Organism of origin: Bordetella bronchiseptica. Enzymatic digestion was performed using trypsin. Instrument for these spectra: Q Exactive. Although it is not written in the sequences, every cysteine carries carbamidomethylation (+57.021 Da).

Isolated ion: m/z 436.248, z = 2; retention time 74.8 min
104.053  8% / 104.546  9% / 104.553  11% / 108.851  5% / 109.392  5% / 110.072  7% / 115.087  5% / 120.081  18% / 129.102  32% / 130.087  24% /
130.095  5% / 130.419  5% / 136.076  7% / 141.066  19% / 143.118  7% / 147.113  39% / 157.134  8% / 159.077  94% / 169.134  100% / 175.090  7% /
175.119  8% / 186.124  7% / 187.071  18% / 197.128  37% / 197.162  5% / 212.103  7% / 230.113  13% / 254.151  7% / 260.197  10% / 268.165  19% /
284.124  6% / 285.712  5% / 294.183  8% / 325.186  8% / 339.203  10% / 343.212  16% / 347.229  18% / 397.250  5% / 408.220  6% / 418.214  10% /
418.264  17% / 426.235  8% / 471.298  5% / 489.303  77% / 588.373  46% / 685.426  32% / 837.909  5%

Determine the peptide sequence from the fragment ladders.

Precursor m/z = 436.248, charge = 2+, neutral mass = 870.481 Da.

The y-ion series, read from the C-terminus, with a start of 19.018 (water plus a proton):
y1 147.113: +128.095 = K
y2 260.197: +113.084 = L/I
y3 347.229: +87.032 = S
y4 418.264: +71.035 = A
y5 489.303: +71.039 = A
y6 588.373: +99.070 = V
y7 685.426: +97.053 = P
Whole peptide (MH+) minus the last y ion: 186.06 = a gap that could be W, or A + D, or E + G

b ions, from the N-terminus, starting at a proton (1.007):
b? 187.071: +186.064 = a gap that could be W, or A + D, or E + G
b? 284.124: +97.053 = P

These steps get as far as {186.064}PVAASLK, leaving the gaps open. I and L are not distinguished.

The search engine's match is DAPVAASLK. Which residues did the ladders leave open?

Gap 186.064 -> DA (186.064)
The peptide's calculated mass is 870.481 Da.

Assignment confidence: 0.99
Fragment assignments:
- 147.113: y_1
- 260.197: y_2
- 347.229: y_3
- 418.264: y_4
- 489.303: y_5
- 588.373: y_6
- 685.426: y_7
- 343.212: y_7²⁺
- 187.071: b_2
- 284.124: b_3
- 129.102: y_1-H2O
- 130.087: y_1-NH3
- 471.298: y_5-H2O
- 159.077: a_2
- 169.134: internal PV-CO
- 197.128: internal PV
- 212.103: internal AAS-H2O
- 230.113: internal AAS
- 268.165: internal APV
- 339.203: internal APVA
- 426.235: internal PVAAS